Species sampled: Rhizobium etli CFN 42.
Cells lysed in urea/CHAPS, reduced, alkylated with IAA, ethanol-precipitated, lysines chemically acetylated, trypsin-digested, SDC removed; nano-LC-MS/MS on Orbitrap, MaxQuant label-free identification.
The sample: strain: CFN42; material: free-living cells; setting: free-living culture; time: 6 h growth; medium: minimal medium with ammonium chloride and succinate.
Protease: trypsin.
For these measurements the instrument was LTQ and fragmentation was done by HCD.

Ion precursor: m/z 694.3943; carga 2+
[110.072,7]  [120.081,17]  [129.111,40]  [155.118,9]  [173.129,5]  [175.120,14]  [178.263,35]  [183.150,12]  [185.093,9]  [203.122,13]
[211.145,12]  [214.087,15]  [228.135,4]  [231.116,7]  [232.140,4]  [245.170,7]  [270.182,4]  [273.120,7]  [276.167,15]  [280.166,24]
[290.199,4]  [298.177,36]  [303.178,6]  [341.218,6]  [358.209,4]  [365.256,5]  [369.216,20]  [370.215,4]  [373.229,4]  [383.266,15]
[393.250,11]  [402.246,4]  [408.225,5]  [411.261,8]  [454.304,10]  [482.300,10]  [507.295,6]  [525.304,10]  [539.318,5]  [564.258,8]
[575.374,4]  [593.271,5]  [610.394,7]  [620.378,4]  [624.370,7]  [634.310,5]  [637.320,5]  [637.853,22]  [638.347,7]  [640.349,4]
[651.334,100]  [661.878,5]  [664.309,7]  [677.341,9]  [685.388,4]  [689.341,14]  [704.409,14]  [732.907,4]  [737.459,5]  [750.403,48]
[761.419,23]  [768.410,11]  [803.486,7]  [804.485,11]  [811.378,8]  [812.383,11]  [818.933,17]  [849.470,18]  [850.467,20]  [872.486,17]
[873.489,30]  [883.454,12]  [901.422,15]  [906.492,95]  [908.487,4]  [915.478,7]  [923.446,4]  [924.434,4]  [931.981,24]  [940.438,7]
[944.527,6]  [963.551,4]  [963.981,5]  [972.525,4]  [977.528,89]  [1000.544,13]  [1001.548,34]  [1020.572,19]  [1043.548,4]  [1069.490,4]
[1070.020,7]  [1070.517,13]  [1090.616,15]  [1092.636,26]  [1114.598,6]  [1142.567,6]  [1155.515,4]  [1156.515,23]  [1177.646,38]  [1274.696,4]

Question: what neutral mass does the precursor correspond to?
Applying (m/z − 1.00728) × 2 yields 1386.774 Da.

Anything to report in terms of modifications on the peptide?
No modification to report.

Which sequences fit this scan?
LPSIAGVVPGQHGR 99%

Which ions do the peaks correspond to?
immonium H at 110.072, y1 at 175.120, a2 at 183.150, internal PS at 185.093, b2 at 211.145, internal AGV at 228.135, y2 at 232.140, a3 at 270.182, b3-H2O at 280.166, b3 at 298.177, internal IAGV at 341.218, internal PSIA at 369.216, a4 at 383.266, b4-H2O at 393.250, b4 at 411.261, a5 at 454.304, b5 at 482.300, internal PSIAGV at 525.304, b6 at 539.318, b7-H2O at 620.378, y6-NH3 at 634.310, y13^2 at 637.853, y6 at 651.334, precursor-H2O^2 at 685.388, b8 at 737.459, y7 at 750.403, y8 at 849.470, y9 at 906.492, y10 at 977.528, y11 at 1090.616, y12 at 1177.646, y13 at 1274.696